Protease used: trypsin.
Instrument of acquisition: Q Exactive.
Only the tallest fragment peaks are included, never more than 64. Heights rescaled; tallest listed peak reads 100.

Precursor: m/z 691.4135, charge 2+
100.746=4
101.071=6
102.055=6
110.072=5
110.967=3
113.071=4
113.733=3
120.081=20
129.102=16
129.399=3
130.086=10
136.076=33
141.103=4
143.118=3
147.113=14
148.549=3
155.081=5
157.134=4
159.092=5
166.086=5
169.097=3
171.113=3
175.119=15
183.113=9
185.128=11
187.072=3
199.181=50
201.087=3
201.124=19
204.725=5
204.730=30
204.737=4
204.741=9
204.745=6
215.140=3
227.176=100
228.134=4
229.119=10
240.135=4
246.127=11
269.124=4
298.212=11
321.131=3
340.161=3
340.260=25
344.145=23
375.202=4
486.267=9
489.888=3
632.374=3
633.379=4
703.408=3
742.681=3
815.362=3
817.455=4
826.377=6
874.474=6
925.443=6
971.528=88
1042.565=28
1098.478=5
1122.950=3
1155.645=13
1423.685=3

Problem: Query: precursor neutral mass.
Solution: 1380.812 Da. Working: subtract the proton mass 1.00728 from the m/z, then multiply by 2.

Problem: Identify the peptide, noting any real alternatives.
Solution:
#1 ILIAPGNAGTVSIR (99%)

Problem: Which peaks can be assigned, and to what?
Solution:
175.12: y1
632.37: y6
703.41: y7
817.46: y8
874.47: y9
971.53: y10
486.27: y10^2
1042.57: y11
1155.65: y12
227.18: b2
340.26: b3
199.18: a2
141.10: internal AP-CO
155.08: internal PG
157.13: internal IA-CO
169.10: internal AP
183.11: internal TV-H2O
185.13: internal IA
201.12: internal TV
269.12: internal PGN
298.21: internal LIA
340.16: internal APGN

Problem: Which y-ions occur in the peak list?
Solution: y1, y6, y7, y8, y9, y10, y11 and y12.

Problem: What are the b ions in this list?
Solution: b2 and b3.